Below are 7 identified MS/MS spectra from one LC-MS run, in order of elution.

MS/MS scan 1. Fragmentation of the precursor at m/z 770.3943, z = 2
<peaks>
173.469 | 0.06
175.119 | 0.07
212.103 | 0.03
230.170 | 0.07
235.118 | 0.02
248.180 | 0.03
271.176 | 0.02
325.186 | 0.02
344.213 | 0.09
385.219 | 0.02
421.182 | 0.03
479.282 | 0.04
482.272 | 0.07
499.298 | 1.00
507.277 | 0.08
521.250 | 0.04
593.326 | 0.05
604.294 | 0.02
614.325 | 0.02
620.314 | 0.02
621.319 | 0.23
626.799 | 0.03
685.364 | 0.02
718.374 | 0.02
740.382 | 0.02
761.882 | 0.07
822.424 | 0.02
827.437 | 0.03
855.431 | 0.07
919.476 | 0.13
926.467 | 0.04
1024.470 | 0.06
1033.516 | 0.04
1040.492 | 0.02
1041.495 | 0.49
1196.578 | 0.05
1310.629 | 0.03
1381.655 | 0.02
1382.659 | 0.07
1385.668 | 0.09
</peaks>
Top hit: (tmt)-NYNPHADPNIR
ID confidence: very strong
Modified residues: a TMT 6/10/11-plex tag on the N-terminus; Intensity explained: 89%; Bond coverage: 9 of 10; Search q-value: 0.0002; Protein's organism: Chaetomium thermophilum
Marked peaks: y1 175.119, NP internal 212.103, intact tag 230.170, PH internal 235.118, y2-NH3 271.176, PNI internal 325.186, b1 344.213, y3-NH3 385.219, PHAD internal 421.182, a2 479.282, y4-NH3 482.272, y4 499.298, b2 507.277, b7^2 521.250, a3 593.326, b3-NH3 604.294, y5 614.325, b3 621.319, b9^2 626.799, y6 685.364, b4 718.374, prec-NH3^2 761.882, y7 822.424, a5 827.437, b5 855.431, y8 919.476, b6 926.467, b7-NH3 1024.470, y9 1033.516, b7 1041.495, y10 1196.578

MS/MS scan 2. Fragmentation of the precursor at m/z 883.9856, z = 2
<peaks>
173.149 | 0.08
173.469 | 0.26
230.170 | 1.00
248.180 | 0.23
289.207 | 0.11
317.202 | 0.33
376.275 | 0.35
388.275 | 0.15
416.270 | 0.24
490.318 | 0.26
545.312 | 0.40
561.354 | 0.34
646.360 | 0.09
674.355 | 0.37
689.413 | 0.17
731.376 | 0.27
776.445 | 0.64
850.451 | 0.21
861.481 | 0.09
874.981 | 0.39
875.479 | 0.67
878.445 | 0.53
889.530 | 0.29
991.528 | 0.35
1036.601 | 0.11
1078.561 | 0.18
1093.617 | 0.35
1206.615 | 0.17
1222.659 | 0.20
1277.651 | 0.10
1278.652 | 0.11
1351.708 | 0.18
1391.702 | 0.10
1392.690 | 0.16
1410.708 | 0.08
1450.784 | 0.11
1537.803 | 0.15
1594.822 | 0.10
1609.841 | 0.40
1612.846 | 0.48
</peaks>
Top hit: (tmt)-SVEEGFISQANK(tmt)
ID confidence: very strong
Modified residues: a TMT 6/10/11-plex tag on the N-terminus and a TMT 6/10/11-plex tag on K12; Intensity explained: 81%; Bond coverage: 11 of 11; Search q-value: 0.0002; Protein's organism: Chaetomium thermophilum
Marked peaks: intact tag 230.170, a1 289.207, b1 317.202, y1 376.275, a2 388.275, b2 416.270, y2 490.318, b3 545.312, y3 561.354, a4 646.360, b4 674.355, y4 689.413, b5 731.376, y5 776.445, a6 850.451, prec-H2O^2 874.981, prec-NH3^2 875.479, b6 878.445, y6 889.530, b7 991.528, y7 1036.601, b8 1078.561, y8 1093.617, b9 1206.615, y9 1222.659, b10 1277.651, b10 13C 1278.652, y10 1351.708, b11 1391.702, y11 1450.784

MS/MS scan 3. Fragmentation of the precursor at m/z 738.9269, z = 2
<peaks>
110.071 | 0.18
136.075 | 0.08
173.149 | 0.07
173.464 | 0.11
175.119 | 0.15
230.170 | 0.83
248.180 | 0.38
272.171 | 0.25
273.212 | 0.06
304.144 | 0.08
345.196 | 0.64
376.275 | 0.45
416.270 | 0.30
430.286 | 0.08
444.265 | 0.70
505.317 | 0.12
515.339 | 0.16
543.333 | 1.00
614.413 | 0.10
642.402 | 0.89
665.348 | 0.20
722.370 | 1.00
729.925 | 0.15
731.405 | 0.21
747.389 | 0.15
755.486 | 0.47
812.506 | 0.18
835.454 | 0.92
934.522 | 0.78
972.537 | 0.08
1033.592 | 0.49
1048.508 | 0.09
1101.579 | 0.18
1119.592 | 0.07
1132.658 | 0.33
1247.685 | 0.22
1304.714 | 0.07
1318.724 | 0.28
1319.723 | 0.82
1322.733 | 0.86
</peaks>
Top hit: (tmt)-DVVVLGC(cam)EK(tmt)
ID confidence: very strong
Modified residues: a TMT 6/10/11-plex tag on the N-terminus, carbamidomethylation on C7 and a TMT 6/10/11-plex tag on K9; Intensity explained: 70%; Bond coverage: 8 of 8; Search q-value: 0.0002; Protein's organism: Chaetomium thermophilum
Marked peaks: intact tag 230.170, b1 345.196, y1 376.275, a2 416.270, b2 444.265, y2 505.317, a3 515.339, b3 543.333, b4 642.402, y3 665.348, y4 722.370, prec-H2O^2 729.925, b5 755.486, b6 812.506, y5 835.454, y6 934.522, b7 972.537, y7 1033.592, b8 1101.579, y8 1132.658

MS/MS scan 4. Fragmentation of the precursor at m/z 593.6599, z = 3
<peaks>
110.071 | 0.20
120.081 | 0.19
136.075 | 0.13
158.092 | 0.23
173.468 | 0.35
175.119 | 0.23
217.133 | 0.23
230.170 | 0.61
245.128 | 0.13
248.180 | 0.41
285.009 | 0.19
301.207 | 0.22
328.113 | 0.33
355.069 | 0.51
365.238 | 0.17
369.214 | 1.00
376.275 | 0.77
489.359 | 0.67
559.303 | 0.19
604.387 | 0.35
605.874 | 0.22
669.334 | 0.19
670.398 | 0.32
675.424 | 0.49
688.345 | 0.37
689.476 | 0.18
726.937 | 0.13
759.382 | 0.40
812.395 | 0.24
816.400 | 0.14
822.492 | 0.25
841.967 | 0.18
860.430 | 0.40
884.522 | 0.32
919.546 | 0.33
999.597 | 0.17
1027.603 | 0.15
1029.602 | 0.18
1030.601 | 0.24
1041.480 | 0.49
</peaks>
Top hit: (tmt)-NSQEATPFADLK(tmt)
ID confidence: very strong
Modified residues: a TMT 6/10/11-plex tag on the N-terminus and a TMT 6/10/11-plex tag on K12; Intensity explained: 40%; Bond coverage: 9 of 11; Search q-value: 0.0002; Protein's organism: Chaetomium thermophilum
Marked peaks: imm. F 120.081, intact tag 230.170, y1 376.275, y2 489.359, b3 559.303, y3 604.387, y4 675.424, b4 688.345, b5 759.382, y5 822.492, b6 860.430, y6 919.546

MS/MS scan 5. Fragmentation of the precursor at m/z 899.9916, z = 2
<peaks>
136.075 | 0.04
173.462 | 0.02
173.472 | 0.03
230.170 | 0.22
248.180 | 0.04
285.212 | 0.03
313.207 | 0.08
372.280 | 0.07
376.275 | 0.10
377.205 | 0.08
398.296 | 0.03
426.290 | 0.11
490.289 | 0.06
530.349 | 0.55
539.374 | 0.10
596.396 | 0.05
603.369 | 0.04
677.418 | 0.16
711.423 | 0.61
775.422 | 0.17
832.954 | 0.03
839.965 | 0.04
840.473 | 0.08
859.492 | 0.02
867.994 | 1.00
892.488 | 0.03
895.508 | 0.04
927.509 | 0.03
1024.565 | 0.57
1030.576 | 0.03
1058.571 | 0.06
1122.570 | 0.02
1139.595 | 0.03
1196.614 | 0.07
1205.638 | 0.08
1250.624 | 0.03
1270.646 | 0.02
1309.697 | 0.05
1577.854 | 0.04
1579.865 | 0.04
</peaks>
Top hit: (tmt)-M(ox)ILGDPSYFPGK(tmt)
ID confidence: very strong
Modified residues: a TMT 6/10/11-plex tag on the N-terminus, oxidation on M1 and a TMT 6/10/11-plex tag on K12; Intensity explained: 88%; Bond coverage: 10 of 11; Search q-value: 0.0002; Protein's organism: Chaetomium thermophilum
Marked peaks: imm. Y 136.075, intact tag 230.170, y1 376.275, b1 377.205, b2-CH4SO 426.290, b2 490.289, y3 530.349, b3-CH4SO 539.374, b4-CH4SO 596.396, b3 603.369, y4 677.418, b5-CH4SO 711.423, b5 775.422, y5 840.473, prec-CH4SO^2 867.994, b7-CH4SO 895.508, y6 927.509, y7 1024.565, b8-CH4SO 1058.571, b8 1122.570, y8 1139.595, y9 1196.614, b9-CH4SO 1205.638, y10 1309.697

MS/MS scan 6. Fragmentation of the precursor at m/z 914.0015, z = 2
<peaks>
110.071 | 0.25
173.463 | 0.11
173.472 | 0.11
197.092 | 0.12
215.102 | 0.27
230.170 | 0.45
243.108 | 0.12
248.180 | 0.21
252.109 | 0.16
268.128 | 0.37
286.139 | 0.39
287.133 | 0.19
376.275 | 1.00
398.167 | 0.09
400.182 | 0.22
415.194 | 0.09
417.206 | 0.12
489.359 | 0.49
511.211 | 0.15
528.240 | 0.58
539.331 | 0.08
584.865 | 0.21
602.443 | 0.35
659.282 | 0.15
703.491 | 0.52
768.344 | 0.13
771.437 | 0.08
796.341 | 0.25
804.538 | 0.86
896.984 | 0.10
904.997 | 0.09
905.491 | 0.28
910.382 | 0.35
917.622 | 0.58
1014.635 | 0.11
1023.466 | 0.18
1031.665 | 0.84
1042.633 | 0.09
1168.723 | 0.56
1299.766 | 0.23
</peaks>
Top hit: (ac)-ATANQMHNLTTLIK(tmt)
ID confidence: very strong
Modified residues: acetylation on the N-terminus and a TMT 6/10/11-plex tag on K14; Intensity explained: 92%; Bond coverage: 12 of 13; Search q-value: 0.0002; Protein's organism: Chaetomium thermophilum
Marked peaks: imm. H 110.071, b2-H2O 197.092, b2 215.102, intact tag 230.170, NQ internal 243.108, HN internal 252.109, b3-H2O 268.128, b3 286.139, TAN internal 287.133, y1 376.275, b4 400.182, TANQ internal 415.194, y2 489.359, b5-NH3 511.211, b5 528.240, y8^2 584.865, y3 602.443, b6 659.282, y4 703.491, a7 768.344, y11^2 771.437, b7 796.341, y5 804.538, prec-H2O^2 904.997, prec-NH3^2 905.491, b8 910.382, y6 917.622, y7-NH3 1014.635, b9 1023.466, y7 1031.665, y8 1168.723, y9 1299.766

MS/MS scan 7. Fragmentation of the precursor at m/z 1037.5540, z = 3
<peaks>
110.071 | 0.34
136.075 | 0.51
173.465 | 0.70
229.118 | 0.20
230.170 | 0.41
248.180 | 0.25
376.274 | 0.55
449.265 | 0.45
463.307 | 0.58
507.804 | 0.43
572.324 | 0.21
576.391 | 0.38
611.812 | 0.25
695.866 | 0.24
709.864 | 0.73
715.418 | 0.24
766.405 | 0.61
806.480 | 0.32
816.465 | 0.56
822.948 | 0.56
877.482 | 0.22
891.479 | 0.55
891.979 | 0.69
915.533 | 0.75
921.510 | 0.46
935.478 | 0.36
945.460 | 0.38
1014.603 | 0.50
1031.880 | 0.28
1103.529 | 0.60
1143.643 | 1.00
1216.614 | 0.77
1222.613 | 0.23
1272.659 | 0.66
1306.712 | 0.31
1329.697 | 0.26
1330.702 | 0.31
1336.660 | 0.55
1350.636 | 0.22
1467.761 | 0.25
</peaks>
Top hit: (tmt)-GRDYVDQLNQILHILGTPNEETLSR
ID confidence: strong
Modified residues: a TMT 6/10/11-plex tag on the N-terminus; Intensity explained: 45%; Bond coverage: 8 of 24; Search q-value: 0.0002; Protein's organism: Chaetomium thermophilum
Marked peaks: imm. H 110.071, imm. Y 136.075, intact tag 230.170, b10^2 709.864, b11^2 766.405, b12^2 822.948, b13^2 891.479, b13^2 13C 891.979, b6 935.478, y8 945.460, prec-NH3^3 1031.880, y10 1103.529, y11 1216.614, b9-H2O 1272.659, y12 1329.697, y12 13C 1330.702

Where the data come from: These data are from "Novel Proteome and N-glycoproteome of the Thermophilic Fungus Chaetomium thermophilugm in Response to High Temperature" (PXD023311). Sampled organism(s): Thermochaetoides thermophila. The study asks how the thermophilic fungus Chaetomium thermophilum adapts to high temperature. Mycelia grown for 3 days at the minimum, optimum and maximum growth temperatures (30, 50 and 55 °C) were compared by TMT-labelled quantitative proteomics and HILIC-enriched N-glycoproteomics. Sample details: strain: CGMCC 3.17990; material: mycelium; medium: CCM medium; time: 3 days growth; temperature: 30, 50 and 55 °C mixed in one TMT set; fraction: 15. Digestion enzyme: trypsin. The spectra come from Q Exactive Plus, and fragmentation was by HCD.